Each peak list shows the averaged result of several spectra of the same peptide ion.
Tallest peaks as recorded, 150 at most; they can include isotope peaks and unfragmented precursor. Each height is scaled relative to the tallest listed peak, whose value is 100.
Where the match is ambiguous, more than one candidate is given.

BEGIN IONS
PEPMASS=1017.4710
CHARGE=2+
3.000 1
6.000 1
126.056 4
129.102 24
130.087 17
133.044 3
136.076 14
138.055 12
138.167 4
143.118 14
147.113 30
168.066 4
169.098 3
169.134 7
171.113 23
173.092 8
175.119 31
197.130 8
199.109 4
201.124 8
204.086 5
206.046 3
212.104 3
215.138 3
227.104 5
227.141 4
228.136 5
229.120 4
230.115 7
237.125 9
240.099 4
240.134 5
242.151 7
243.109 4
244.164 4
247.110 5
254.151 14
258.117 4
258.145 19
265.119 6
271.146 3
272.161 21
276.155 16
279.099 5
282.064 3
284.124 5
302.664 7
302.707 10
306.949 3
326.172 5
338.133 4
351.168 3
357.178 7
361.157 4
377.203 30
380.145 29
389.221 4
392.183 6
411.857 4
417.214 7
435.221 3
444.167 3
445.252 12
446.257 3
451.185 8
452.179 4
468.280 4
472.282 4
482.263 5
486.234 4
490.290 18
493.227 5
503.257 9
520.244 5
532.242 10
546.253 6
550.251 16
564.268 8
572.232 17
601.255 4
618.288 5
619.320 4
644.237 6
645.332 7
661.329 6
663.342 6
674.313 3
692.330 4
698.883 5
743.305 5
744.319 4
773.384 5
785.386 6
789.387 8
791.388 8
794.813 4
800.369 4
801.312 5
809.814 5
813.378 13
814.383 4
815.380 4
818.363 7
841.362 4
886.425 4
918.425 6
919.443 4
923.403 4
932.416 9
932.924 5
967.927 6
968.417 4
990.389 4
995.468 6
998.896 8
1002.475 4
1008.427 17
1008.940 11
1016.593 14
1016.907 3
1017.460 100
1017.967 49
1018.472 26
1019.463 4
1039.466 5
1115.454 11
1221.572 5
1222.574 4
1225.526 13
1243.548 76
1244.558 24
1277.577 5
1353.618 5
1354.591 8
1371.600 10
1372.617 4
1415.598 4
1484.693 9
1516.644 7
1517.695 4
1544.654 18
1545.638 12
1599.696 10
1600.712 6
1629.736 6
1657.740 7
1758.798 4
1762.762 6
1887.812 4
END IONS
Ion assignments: y1 +K 147.113, y2 +E 276.155, y3 +T 377.203, y4 +L 490.290, y5 +E 619.320, y9 995.468, y11 +PE[+21.9819] 1243.548, y12 +Q 1371.600, y13 +L 1484.693, y14 +D 1599.696, y14 2+ 800.369, y15 +Y 1762.762, y16 2+ +T 932.416, y17 2+ +A 967.927, b2 +VA 171.113, b3 +T 272.161, b4 +Y 435.221, b5 +D 550.251, b6 +L 663.342, b7 +Q 791.388, b9 +PE[+21.9819] 1039.466, b13 1415.598, b14 +E 1544.654, b15 +L 1657.740, b16 +T 1758.798, b17 +E 1887.812, y1-H2O 129.102, y1-NH3 130.087, y2-H2O 258.145, y4-H2O 472.282, y11-H2O 1225.526, y12-H2O 1353.618, y12-NH3 1354.591, y16-H2O 2+ 923.403, b3-H2O 254.151, b4-H2O 417.214, b5-H2O 532.242, b6-H2O 645.332, b7-H2O 773.384, a2 143.118, a3 244.164, a14 1516.644, a15 1629.736, precursor 2+ 1017.460, internal-AT 173.092, internal-LT-H2O 197.130, internal-DL-CO 201.124, internal-LT 215.138, internal-DL 229.120, internal-TY-CO 237.125, internal-LQ 242.151, internal-TY-H2O 247.110, internal-TY 265.119, internal-YD 279.099, internal-DLQ 357.178, internal-TYD 380.145, internal-YDL 392.183, internal-ATYD 451.185, internal-TYDL 493.227, internal-YDLQ 520.244, imm Y 136.076, y16 2+ isotope 932.924, y17 2+ isotope 968.417, precursor 2+ isotope 1017.967, precursor 2+ 2nd isotope 1018.472, y11 isotope 1244.558, y12 isotope 1372.617, b14 isotope 1545.638, y14 isotope 1600.712
Best candidate: VATYDLQPEMSSAELTEK with a sodium ion in place of a proton (+21.982 Da) (unlocalised)
Reliability: firm, 99%
Not ruled out: none in contention
Protein match: 2,3-bisphosphoglycerate-independent phosphoglycerate mutase (gpmI, P37689) | Protein positions: 365-382 | Organism: Escherichia coli

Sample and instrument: Organism: Escherichia coli. Fragmentation mode: HCD.